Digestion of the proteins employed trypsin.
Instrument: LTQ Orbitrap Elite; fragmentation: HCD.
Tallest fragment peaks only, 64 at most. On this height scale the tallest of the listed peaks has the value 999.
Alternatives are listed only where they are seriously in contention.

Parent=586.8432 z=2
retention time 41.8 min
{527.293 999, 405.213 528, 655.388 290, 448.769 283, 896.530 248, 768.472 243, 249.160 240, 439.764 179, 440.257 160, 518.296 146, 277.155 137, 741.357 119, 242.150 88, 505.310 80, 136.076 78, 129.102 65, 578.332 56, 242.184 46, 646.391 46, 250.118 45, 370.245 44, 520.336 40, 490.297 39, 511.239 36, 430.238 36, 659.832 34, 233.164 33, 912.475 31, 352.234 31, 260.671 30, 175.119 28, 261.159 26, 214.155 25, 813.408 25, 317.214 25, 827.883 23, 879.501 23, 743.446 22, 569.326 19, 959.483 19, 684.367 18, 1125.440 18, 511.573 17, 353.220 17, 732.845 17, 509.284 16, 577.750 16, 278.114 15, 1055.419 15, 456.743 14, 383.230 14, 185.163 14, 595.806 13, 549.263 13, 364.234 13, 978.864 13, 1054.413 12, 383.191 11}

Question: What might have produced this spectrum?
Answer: YIQLKPPGTR (very strong)

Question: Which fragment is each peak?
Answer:
136.076: Y immonium
175.119: y1
214.155: int IQ-CO
242.150: int IQ
242.184: int LK
249.160: a2
277.155: b2
370.245: int QLK
405.213: b3
430.238: y4
439.764: y8-H2O²⁺
440.257: b8-H2O²⁺
448.769: y8²⁺
505.310: y9²⁺
509.284: y5-H2O
518.296: b4
527.293: y5
578.332: prec-NH3²⁺
646.391: b5
655.388: y6
743.446: b6
768.472: y7
879.501: b8-H2O
896.530: y8

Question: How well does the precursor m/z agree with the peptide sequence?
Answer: The expected m/z is 586.8429, making the error +0.4 ppm.

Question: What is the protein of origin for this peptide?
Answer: Pre-mRNA-splicing factor cwf7 (cwf7, Q9USV3), residues 80 to 89.